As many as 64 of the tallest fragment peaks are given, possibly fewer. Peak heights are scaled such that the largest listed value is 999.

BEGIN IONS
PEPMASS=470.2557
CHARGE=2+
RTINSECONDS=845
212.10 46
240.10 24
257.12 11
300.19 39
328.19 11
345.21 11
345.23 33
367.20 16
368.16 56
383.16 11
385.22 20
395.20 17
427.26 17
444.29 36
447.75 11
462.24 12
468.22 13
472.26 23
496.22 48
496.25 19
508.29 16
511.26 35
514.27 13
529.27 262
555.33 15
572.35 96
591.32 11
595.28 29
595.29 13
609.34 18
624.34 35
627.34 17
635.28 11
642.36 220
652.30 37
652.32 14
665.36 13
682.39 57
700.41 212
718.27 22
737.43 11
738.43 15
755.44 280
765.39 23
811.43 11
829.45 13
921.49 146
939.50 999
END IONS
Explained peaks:
212.10,a2
240.10,b2
328.19,y3-NH3
345.23,y3
368.16,b3
427.26,y4-NH3
444.29,y4
468.22,a4
496.22,b4
555.33,y5-NH3
572.35,y5
595.28,b5
635.28,b6-NH3
652.30,b6
700.41,y6
765.39,b7
811.43,y7
939.50,precursor
Match: QE[-18.0106]QQVGLR, fair

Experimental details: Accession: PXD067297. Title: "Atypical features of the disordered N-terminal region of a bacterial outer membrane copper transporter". organism=Caulobacter vibrioides NA1000. Recorded for this sample: strain: NA1000; medium: PYE. Proteolytic enzyme: trypsin. The mass spectrometer was timsTOF Pro.